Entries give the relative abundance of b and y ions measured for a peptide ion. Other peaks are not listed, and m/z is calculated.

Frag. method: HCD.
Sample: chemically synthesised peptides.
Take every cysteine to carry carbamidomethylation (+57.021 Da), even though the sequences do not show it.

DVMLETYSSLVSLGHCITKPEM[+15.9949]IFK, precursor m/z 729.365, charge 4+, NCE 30
147.113; 14 "y1"
215.103; 100 "b2"
346.143; 61 "b3"
459.227; 12 "b4"
659.350; 11 "y17^3+"
688.360; 15 "y18^3+"
710.360; 11 "y11^2+"
712.355; 9 "b19^3+"
738.871; 24 "y12^2+"
742.715; 13 "y19^3+"
776.397; 26 "y20^3+"
780.396; 25 "y6"
795.413; 19 "y13^2+"
819.411; 18 "y21^3+"
838.929; 66 "y14^2+"
857.106; 7 "y22^3+"
888.463; 63 "y15^2+"
908.491; 12 "y7"
945.005; 24 "y16^2+"
988.521; 37 "y17^2+"
1009.539; 12 "y8"
1032.037; 56 "y18^2+"
1113.568; 28 "y19^2+"
1164.092; 23 "y20^2+"
1228.614; 18 "y21^2+"

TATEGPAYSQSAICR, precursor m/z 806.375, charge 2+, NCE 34
173.092; 40 "b2"
175.119; 15 "y1"
274.140; 11 "b3"
335.150; 18 "y2"
448.234; 11 "y3"
519.271; 8 "y4"
576.777; 22 "y10^2+"
605.288; 12 "y11^2+"
606.303; 31 "y5"
734.361; 25 "y6"
821.393; 100 "y7"
984.457; 66 "y8"
1055.494; 16 "y9"
1152.547; 85 "y10"
1209.568; 84 "y11"
1338.611; 24 "y12"

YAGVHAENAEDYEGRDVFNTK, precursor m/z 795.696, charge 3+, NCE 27
147.113; 18 "y1"
235.108; 21 "b2"
248.160; 22 "y2"
292.129; 42 "b3"
362.203; 11 "y3"
391.198; 12 "b4"
457.212; 2 "b9^2+"
468.749; 13 "y8^2+"
509.272; 10 "y4"
521.733; 2 "b10^2+"
528.257; 33 "b5"
533.270; 3 "y9^2+"
579.247; 5 "b11^2+"
599.294; 17 "b6"
608.340; 14 "y5"
614.801; 54 "y10^2+"
672.315; 11 "y11^2+"
723.367; 2 "y6"
725.299; 1 "b13^2+"
728.336; 9 "b7"
736.836; 3 "y12^2+"
772.355; 7 "y13^2+"
829.376; 17 "y14^2+"
831.861; 2 "b15^2+"
842.379; 5 "b8"
889.374; 17 "b16^2+"
893.898; 39 "y15^2+"
913.416; 7 "b9"
929.416; 76 "y16^2+"
936.490; 6 "y8"
938.908; 19 "b17^2+"
997.946; 100 "y17^2+"
1012.443; 21 "b18^2+"
1042.459; 7 "b10"
1047.480; 4 "y18^2+"
1065.532; 4 "y9"
1069.464; 23 "b19^2+"
1075.990; 20 "y19^2+"
1119.988; 8 "b20^2+"
1157.486; 20 "b11"
1228.596; 7 "y10"
1343.623; 4 "y11"
1449.592; 4 "b13"
1472.665; 2 "y12"
1543.702; 1 "y13"

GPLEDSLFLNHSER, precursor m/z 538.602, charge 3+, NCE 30
155.081; 75 "b2"
175.119; 28 "y1"
268.166; 26 "b3"
391.194; 8 "y3"
397.208; 13 "b4"
451.728; 24 "y7^2+"
508.270; 21 "y8^2+"
528.253; 22 "y4"
551.786; 27 "y9^2+"
609.299; 74 "y10^2+"
642.295; 40 "y5"
673.820; 100 "y11^2+"
730.362; 83 "y12^2+"
755.379; 25 "y6"
902.448; 22 "y7"

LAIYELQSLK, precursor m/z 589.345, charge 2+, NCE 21
147.113; 11 "y1"
185.128; 77 "b2"
260.197; 4 "y2"
298.213; 45 "b3"
347.229; 16 "y3"
440.742; 2 "y7^2+"
461.276; 8 "b4"
475.287; 14 "y4"
497.284; 82 "y8^2+"
532.803; 4 "y9^2+"
588.372; 17 "y5"
703.403; 5 "b6"
717.414; 41 "y6"
831.461; 5 "b7"
880.477; 100 "y7"
993.562; 56 "y8"
1064.599; 18 "y9"

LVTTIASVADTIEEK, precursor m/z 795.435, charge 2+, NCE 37
147.113; 53 "y1"
213.160; 100 "b2"
405.198; 33 "y3"
518.282; 24 "y4"
619.330; 45 "y5"
734.357; 21 "y6"
805.394; 49 "y7"
904.462; 17 "y8"
991.494; 33 "y9"
1062.531; 51 "y10"
1175.615; 16 "y11"